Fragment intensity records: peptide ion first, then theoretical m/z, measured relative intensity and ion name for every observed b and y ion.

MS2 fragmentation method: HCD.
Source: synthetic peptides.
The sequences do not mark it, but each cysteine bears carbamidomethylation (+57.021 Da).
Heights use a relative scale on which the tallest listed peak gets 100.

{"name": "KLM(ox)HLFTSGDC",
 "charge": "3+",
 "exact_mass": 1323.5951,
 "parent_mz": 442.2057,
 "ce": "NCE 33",
 "mz_values": [179.048, 242.186, 263.644, 294.075, 320.186, 389.222, 393.720, 444.244, 487.760, 516.271, 526.281, 573.784, 639.365, 786.433],
 "intensity_values": [100, 2, 3, 8, 9, 3, 13, 8, 3, 4, 14, 6, 10, 6],
 "ann": ["y(1)", "b(2)", "b(4)^2+", "y(2)", "b(5)^2+", "b(3)", "b(6)^2+", "b(7)^2+", "b(8)^2+", "b(9)^2+", "b(4)", "b(10)^2+", "b(5)", "b(6)"]}

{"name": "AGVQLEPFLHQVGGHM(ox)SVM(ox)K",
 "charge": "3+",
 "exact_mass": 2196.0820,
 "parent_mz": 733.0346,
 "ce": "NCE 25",
 "mz_values": [129.066, 147.113, 228.134, 294.148, 356.193, 469.277, 480.249, 598.320, 621.790, 627.284, 678.332, 751.866, 800.392, 821.364, 864.913, 878.386, 921.456, 977.454, 985.485, 1035.019, 1105.513, 1242.572],
 "intensity_values": [1, 1, 23, 3, 15, 11, 1, 10, 6, 1, 3, 2, 100, 1, 47, 7, 74, 19, 23, 1, 3, 2],
 "ann": ["b(2)", "y(1)", "b(3)", "y(2)", "b(4)", "b(5)", "y(4)", "b(6)", "y(11)^2+", "y(5)", "y(12)^2+", "y(13)^2+", "y(14)^2+", "y(7)", "y(15)^2+", "y(8)", "y(16)^2+", "y(9)", "y(17)^2+", "y(18)^2+", "y(10)", "y(11)"]}

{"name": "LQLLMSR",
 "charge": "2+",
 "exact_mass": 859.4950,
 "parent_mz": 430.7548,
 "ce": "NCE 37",
 "mz_values": [175.119, 242.150, 262.151, 355.234, 393.191, 506.276, 619.360, 747.418],
 "intensity_values": [24, 36, 14, 5, 27, 45, 100, 16],
 "ann": ["y(1)", "b(2)", "y(2)", "b(3)", "y(3)", "y(4)", "y(5)", "y(6)"]}

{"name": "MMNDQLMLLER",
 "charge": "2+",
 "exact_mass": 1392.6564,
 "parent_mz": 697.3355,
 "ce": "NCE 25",
 "mz_values": [175.119, 263.088, 304.162, 377.131, 417.246, 451.760, 492.158, 530.330, 566.295, 620.217, 631.815, 661.370, 733.301, 774.454, 864.341, 902.513, 977.425, 1017.540, 1090.509, 1131.583, 1262.623],
 "intensity_values": [15, 46, 31, 17, 44, 2, 19, 54, 18, 11, 20, 77, 16, 55, 6, 30, 5, 38, 3, 100, 11],
 "ann": ["y(1)", "b(2)", "y(2)", "b(3)", "y(3)", "y(7)^2+", "b(4)", "y(4)", "y(9)^2+", "b(5)", "y(10)^2+", "y(5)", "b(6)", "y(6)", "b(7)", "y(7)", "b(8)", "y(8)", "b(9)", "y(9)", "y(10)"]}

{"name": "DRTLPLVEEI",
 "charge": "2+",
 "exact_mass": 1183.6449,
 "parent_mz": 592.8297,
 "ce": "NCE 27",
 "mz_values": [132.102, 261.145, 272.135, 292.164, 348.706, 373.183, 390.187, 398.240, 462.761, 486.267, 489.255, 527.282, 583.320, 696.404, 699.392, 795.472, 924.515, 1053.557],
 "intensity_values": [36, 17, 1, 7, 5, 4, 13, 31, 36, 31, 4, 10, 2, 61, 11, 100, 76, 34],
 "ann": ["y(1)", "y(2)", "b(2)", "b(5)^2+", "b(6)^2+", "b(3)", "y(3)", "b(7)^2+", "b(8)^2+", "b(4)", "y(4)", "b(9)^2+", "b(5)", "b(6)", "y(6)", "b(7)", "b(8)", "b(9)"]}

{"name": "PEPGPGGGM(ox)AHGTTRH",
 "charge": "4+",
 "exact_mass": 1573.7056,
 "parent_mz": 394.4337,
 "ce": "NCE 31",
 "mz_values": [156.077, 227.103, 286.151, 312.178, 324.155, 328.487, 354.680, 381.177, 390.199, 398.853, 413.226, 463.717, 492.227, 493.225, 514.273, 520.738, 535.251, 549.249, 571.295, 597.775, 626.286, 708.354, 779.391],
 "intensity_values": [33, 49, 5, 1, 3, 2, 15, 100, 8, 6, 3, 4, 4, 1, 4, 16, 2, 37, 32, 2, 1, 12, 5],
 "ann": ["y(1)", "b(2)", "y(5)^2+", "y(2)", "b(3)", "y(9)^3+", "y(6)^2+", "b(4)", "y(7)^2+", "y(12)^3+", "y(3)", "y(8)^2+", "y(9)^2+", "y(15)^3+", "y(4)", "y(10)^2+", "b(6)", "y(11)^2+", "y(5)", "y(12)^2+", "y(13)^2+", "y(6)", "y(7)"]}

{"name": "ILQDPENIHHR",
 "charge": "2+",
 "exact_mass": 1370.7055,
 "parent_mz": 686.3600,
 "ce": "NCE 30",
 "mz_values": [175.119, 227.175, 312.178, 355.234, 449.237, 451.733, 470.261, 509.247, 562.321, 573.276, 629.818, 676.364, 805.406, 810.399, 902.459, 923.483, 1017.486, 1060.542, 1145.545, 1197.601],
 "intensity_values": [10, 17, 15, 8, 17, 52, 14, 9, 4, 20, 23, 9, 2, 2, 100, 3, 33, 4, 24, 2],
 "ann": ["y(1)", "b(2)", "y(2)", "b(3)", "y(3)", "y(7)^2+", "b(4)", "y(8)^2+", "y(4)", "y(9)^2+", "y(10)^2+", "y(5)", "y(6)", "b(7)", "y(7)", "b(8)", "y(8)", "b(9)", "y(9)", "b(10)"]}

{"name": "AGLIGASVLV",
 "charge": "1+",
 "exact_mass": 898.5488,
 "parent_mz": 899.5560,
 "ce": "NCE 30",
 "mz_values": [231.170, 242.150, 355.234, 412.255, 483.293, 570.325, 669.393, 782.477],
 "intensity_values": [22, 100, 44, 38, 70, 45, 55, 16],
 "ann": ["y(2)", "b(3)", "b(4)", "b(5)", "b(6)", "b(7)", "b(8)", "b(9)"]}

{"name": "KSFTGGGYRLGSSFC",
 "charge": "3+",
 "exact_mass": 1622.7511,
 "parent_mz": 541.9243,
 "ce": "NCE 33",
 "mz_values": [179.048, 216.134, 326.117, 363.203, 477.743, 500.181, 562.796, 606.312, 635.315, 649.828, 723.362, 954.479, 1298.649],
 "intensity_values": [100, 3, 8, 2, 2, 1, 2, 6, 2, 19, 6, 4, 1],
 "ann": ["y(1)", "b(2)", "y(2)", "b(3)", "b(9)^2+", "y(4)", "b(11)^2+", "b(12)^2+", "b(7)", "b(13)^2+", "b(14)^2+", "b(9)", "b(13)"]}

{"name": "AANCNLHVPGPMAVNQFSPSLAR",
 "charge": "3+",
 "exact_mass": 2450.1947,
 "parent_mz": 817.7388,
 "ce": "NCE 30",
 "mz_values": [143.081, 175.119, 246.156, 257.124, 272.166, 517.745, 543.325, 566.272, 630.357, 631.792, 644.282, 667.311, 716.845, 773.866, 777.425, 781.341, 786.404, 837.896, 880.409, 905.484, 977.462, 1019.527, 1034.484, 1118.595, 1189.632, 1262.577, 1333.614, 1432.682, 1571.800],
 "intensity_values": [4, 8, 9, 3, 8, 12, 58, 25, 82, 32, 3, 48, 3, 3, 100, 22, 17, 9, 71, 41, 4, 95, 24, 19, 12, 9, 14, 8, 3],
 "ann": ["b(2)", "y(1)", "y(2)", "b(3)", "y(5)^2+", "b(10)^2+", "y(5)", "b(11)^2+", "y(6)", "b(12)^2+", "b(6)", "b(13)^2+", "b(14)^2+", "b(15)^2+", "y(7)", "b(7)", "y(15)^2+", "b(16)^2+", "b(8)", "y(8)", "b(9)", "y(9)", "b(10)", "y(10)", "y(11)", "b(12)", "b(13)", "b(14)", "y(15)"]}

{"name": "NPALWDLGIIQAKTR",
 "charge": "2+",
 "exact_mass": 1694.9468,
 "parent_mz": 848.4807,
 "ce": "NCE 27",
 "mz_values": [175.119, 212.103, 276.167, 283.140, 396.224, 404.262, 475.299, 500.319, 582.303, 603.357, 650.872, 697.330, 707.414, 716.441, 742.933, 791.459, 810.414, 829.525, 867.436, 886.547, 980.520, 999.631, 1093.604, 1114.658, 1300.737, 1413.821, 1484.858],
 "intensity_values": [7, 66, 12, 73, 74, 10, 13, 2, 20, 23, 12, 29, 17, 38, 23, 55, 22, 18, 11, 87, 12, 46, 5, 70, 100, 29, 6],
 "ann": ["y(1)", "b(2)", "y(2)", "b(3)", "b(4)", "y(3)", "y(4)", "y(9)^2+", "b(5)", "y(5)", "y(11)^2+", "b(6)", "y(12)^2+", "y(6)", "y(13)^2+", "y(14)^2+", "b(7)", "y(7)", "b(8)", "y(8)", "b(9)", "y(9)", "b(10)", "y(10)", "y(11)", "y(12)", "y(13)"]}